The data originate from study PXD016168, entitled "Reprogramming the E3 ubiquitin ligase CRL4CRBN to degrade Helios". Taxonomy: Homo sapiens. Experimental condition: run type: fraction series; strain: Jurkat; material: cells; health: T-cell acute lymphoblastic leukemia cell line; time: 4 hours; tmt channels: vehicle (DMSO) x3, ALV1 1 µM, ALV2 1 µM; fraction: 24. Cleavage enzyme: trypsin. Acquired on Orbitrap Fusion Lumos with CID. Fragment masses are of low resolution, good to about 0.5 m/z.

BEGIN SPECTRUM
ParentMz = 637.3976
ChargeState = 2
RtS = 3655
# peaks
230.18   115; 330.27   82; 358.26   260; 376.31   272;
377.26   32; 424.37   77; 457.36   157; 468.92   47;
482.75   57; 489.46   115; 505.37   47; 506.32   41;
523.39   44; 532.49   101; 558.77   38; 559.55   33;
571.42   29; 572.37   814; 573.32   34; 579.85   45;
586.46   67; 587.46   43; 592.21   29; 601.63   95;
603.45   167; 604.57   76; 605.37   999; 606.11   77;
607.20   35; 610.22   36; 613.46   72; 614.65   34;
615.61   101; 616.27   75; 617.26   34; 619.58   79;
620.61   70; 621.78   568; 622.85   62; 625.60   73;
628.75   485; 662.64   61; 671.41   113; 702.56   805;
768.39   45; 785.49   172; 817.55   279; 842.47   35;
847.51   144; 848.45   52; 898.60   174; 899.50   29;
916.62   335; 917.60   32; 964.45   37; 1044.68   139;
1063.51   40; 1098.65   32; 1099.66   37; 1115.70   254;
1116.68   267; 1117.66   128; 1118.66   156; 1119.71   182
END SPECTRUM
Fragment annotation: y1+ = 376.31 | y2+ = 489.46 | y3+ = 603.45 | y4+ = 702.56 | y5+ = 817.55 | y6+ = 916.62 | b1+ = 358.26 | b2+ = 457.36 | b3+ = 572.37 | b4+ = 671.41 | b5+ = 785.49 | b6+ = 898.60 | y3-NH3+ = 586.46 | b5-NH3+ = 768.39 | a1+ = 330.27 | parent-H2O++ = 628.75 | y1+ 13C = 377.26 | b3+ 13C = 573.32 | y3+ 13C = 604.57 | y6+ 13C = 917.60
Leading candidate: (+229.16)-QVDVNIK(+229.16)
Confidence: confident
PTMs: a TMT 6/10/11-plex tag on the N-terminus and a TMT 6/10/11-plex tag on K7; Chemical formula: C51[13C]8H102N12[15N]2O16; Explained intensity: 49%; Bonds covered: 6 of 6; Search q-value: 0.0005; Source protein: UBX domain-containing protein 2A (UBXN2A, P68543); Position in protein: 60-66; Taxon: Homo sapiens; Measured neutral mass: 1272.781 Da; Order not shown by the fragments: none